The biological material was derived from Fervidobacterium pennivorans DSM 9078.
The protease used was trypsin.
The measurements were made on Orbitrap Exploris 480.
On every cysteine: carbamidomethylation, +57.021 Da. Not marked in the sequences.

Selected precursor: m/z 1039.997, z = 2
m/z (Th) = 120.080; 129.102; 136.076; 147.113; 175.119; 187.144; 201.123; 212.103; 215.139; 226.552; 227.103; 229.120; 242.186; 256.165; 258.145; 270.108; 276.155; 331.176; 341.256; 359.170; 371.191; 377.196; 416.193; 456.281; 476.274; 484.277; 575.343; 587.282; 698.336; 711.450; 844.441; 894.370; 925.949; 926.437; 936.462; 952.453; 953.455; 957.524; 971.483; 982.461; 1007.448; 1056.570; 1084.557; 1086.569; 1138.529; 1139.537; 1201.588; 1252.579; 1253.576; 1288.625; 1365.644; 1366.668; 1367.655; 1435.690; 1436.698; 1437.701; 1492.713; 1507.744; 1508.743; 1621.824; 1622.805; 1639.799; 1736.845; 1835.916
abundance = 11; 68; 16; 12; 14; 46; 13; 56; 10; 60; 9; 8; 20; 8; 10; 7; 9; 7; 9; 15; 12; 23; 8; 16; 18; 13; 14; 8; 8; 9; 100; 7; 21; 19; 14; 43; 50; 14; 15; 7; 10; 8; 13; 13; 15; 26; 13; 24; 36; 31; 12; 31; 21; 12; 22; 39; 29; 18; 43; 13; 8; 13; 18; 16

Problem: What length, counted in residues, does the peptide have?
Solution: Number of residues: 19.

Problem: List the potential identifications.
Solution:
1. DLPNFGFSDELPGDVSIEK | 0.99

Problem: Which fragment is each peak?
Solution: y8 at 844.441; y1-H2O at 129.102; y12 at 1288.625; y14 at 1492.713; y17^2 at 925.949; y4 at 476.274; int PNF at 359.170; y9 at 957.524; y5 at 575.343; y10 at 1086.569; y11 at 1201.588; y15 at 1639.799; a2 at 201.123; y1 at 147.113; y13 at 1435.690; imm. F at 120.080; y2-H2O at 258.145; y2 at 276.155; int PNFG at 416.193; b2 at 229.120; b5 at 587.282; int PGD at 270.108

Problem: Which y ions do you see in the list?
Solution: y1, y2, y4, y5, y8, y9, y10, y11, y12, y13, y14, y15 and y17.

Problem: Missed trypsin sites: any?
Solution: No missed cleavages.

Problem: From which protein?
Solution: ABC-type branched-chain amino acid transport system, permease component (Ferpe_0629, H9UB65), residues 368 to 386.

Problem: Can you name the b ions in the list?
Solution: b2 and b5.